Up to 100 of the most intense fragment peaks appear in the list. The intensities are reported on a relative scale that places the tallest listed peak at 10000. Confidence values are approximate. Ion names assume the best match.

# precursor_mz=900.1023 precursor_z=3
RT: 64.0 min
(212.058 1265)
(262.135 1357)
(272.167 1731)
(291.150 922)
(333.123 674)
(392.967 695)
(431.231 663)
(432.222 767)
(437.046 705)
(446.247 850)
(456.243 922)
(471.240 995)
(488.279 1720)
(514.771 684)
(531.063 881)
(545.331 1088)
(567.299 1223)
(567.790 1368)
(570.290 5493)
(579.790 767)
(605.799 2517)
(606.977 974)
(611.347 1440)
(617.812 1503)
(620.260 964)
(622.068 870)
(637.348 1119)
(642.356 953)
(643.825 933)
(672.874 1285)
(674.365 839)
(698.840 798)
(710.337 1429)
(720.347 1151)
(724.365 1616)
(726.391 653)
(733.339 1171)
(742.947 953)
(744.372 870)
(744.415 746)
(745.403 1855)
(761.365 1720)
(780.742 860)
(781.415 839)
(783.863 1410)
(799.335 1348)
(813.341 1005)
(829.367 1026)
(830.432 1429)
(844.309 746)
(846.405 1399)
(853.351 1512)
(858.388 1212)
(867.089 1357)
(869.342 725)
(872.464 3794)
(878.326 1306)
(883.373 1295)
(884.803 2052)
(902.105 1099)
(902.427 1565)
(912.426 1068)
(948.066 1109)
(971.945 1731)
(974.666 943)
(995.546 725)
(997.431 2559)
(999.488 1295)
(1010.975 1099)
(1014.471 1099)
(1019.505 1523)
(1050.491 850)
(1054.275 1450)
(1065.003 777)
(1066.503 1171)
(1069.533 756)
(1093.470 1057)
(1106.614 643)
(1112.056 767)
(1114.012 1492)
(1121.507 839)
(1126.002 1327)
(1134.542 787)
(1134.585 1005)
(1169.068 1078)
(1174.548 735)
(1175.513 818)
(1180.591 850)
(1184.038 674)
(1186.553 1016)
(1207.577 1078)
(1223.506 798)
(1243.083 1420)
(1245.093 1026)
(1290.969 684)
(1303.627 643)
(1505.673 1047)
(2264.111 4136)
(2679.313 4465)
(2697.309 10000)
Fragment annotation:
mz,ion
431.231,y4
872.464,y8
698.840,y12 2+
1065.003,y18 2+
1186.553,y20 2+ +EN
1243.083,y21 2+ +L
456.243,b4
570.290,b5 +N
724.365,b7 +PG
1174.548,b10 +WYT
726.391,y7-H2O
Peptide: NVLENPGWYTQYTPYQAEIAQGR (0.90)
Modified residues: none
Formula: C122H176N32O38
Mass error: +1.0 ppm
Matched intensity: 13%
Bonds covered: 9 of 22
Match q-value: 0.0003
Protein's organism: Chlamydomonas reinhardtii
Order taken from the database: N1-V2, P6-G7, W8-T10, Y12-Y15, Q16-I19, A20-R23

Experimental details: Digestion protease: trypsin. Run on Q Exactive.